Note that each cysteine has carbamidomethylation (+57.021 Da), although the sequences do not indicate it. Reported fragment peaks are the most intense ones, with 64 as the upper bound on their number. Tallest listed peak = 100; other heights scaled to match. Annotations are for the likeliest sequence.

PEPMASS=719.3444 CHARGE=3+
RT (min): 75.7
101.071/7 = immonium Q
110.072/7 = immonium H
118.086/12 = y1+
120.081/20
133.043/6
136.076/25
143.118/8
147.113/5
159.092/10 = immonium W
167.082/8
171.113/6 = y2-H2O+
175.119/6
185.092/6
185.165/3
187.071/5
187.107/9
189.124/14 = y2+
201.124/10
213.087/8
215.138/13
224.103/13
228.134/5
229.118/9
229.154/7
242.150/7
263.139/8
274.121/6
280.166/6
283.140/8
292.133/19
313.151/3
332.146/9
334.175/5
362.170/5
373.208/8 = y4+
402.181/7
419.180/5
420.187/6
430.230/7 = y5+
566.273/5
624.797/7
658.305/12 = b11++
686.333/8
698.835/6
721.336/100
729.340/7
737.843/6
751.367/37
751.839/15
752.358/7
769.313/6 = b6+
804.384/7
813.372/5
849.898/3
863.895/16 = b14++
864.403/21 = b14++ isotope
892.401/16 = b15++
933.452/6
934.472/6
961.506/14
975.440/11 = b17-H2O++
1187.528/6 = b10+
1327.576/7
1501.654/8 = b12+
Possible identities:
  DGWHSWPIAHQWPQGPSAV (90%)
Mods: none | Theoretical neutral mass: 2155.0024 Da | Precursor error: +4.2 ppm | Explained intensity: 25% | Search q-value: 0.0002 | Protein: Hemopexin (HPX, P02790) | Residues: 290-308 | Observed mass: 2155.011 Da

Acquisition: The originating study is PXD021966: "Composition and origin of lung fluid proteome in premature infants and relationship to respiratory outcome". The sample under study is from Homo sapiens. Recorded for this sample: material: tracheal aspirate; clinical group: intubated premature infant with lung injury. Peptides were produced with trypsin as the protease. The mass spectrometer used was Q Exactive, with HCD as the fragmentation method.